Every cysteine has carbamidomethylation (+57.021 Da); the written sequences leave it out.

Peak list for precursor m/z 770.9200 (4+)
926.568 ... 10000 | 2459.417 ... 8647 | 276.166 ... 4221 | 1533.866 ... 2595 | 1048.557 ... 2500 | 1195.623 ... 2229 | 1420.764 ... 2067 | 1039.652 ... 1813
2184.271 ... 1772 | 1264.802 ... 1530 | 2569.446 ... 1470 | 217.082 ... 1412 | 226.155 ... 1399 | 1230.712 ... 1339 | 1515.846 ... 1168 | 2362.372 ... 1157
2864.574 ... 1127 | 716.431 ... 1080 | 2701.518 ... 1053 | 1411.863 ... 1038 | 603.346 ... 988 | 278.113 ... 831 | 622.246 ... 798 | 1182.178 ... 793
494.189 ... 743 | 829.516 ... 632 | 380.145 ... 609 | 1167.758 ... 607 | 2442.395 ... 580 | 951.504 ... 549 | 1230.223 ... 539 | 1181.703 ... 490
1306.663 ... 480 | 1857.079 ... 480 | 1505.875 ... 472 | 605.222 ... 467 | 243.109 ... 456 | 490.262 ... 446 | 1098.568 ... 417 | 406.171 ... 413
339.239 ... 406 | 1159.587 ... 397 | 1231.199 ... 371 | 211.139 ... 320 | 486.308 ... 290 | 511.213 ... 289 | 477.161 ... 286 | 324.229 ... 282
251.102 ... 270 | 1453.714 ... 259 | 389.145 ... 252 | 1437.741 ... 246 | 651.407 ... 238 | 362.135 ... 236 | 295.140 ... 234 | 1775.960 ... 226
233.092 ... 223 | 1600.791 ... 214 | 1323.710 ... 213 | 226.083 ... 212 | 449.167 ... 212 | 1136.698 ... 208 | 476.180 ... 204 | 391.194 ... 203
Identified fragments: y2+ +TR at 276.166 | y3+ +D at 391.194 | y4+ +V at 490.262 | y5+ +L at 603.346 | y6+ +L at 716.431 | y7+ +L at 829.516 | y8+ +P at 926.568 | y9+ +L at 1039.652 | y11+ +PK at 1264.802 | y12+ +F at 1411.863 | y20+ at 2362.372 | y21+ +P at 2459.417 | y21++ at 1230.223 | y23+ +NQ at 2701.518 | y24+ +Y at 2864.574 | b2+ +TD at 217.082 | b3+ +Y at 380.145 | b4+ +N at 494.189 | b5+ +Q at 622.246 | y21-NH3+ at 2442.395 | y22-H2O+ at 2569.446 | b3-H2O+ at 362.135 | b4-H2O+ at 476.180 | b4-NH3+ at 477.161 | b5-NH3+ at 605.222 | int PK at 226.155 | int NQ at 243.109 | int YN at 278.113 | int LPL at 324.229 | int PKL at 339.239 | int YNQ at 406.171 | int FPKL at 486.308 | int PLLLVD at 651.407
Candidate: TDYNQPPSVRPLWDFPKLPLLLVDTR 99%
Modified residues: none; Elemental formula: C144H222N36O39; Mass error: +0.5 ppm; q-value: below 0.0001; From protein: Mevalonate kinase (SMACR_03091, A0A8S8ZBY9); Location: 302-327; Stretches of unproven order: T1-D2, P7-D14, P16-K17, T25-R26

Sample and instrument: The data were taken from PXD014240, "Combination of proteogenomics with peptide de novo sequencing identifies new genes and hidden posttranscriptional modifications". Source species: Sordaria macrospora. The enzyme used for digestion was trypsin.